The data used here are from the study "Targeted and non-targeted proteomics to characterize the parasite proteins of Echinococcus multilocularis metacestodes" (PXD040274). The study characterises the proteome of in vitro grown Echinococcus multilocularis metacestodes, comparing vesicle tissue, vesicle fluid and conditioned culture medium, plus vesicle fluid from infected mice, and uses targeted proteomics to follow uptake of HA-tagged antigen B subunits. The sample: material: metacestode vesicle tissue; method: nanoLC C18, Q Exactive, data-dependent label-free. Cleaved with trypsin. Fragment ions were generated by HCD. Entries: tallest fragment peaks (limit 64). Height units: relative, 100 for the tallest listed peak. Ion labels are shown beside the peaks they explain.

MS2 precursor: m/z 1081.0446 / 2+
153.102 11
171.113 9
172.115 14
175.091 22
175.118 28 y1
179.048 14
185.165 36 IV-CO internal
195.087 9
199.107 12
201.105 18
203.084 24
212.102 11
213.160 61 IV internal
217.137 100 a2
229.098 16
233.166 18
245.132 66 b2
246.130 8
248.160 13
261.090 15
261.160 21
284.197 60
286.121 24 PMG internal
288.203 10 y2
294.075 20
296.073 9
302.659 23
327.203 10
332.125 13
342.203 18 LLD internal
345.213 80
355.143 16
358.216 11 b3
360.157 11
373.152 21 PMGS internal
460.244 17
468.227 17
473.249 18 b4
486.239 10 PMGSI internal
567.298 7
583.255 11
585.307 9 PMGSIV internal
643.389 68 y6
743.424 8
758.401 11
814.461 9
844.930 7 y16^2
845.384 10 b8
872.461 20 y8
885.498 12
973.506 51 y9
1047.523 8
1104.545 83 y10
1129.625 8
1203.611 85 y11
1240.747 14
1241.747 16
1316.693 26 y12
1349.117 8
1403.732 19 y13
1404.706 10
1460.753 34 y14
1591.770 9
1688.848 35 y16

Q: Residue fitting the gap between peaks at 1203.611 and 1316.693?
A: A difference of 113.082 is observed; it matches leucine or isoleucine (L/I), residue mass 113.084.

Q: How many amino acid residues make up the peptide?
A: 20 residues long.

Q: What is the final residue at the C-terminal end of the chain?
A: R = arginine.

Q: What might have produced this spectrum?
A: MLLDPMGSIVMTNDGNAILR [near certain]

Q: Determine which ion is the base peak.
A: At m/z 217.137: a2, corresponding to the first 2 residues (ML), charge 1+, minus CO.

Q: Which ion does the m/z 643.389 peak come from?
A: m/z 643.389 is identified as y6, representing the last 6 residues (GNAILR), charge 1+.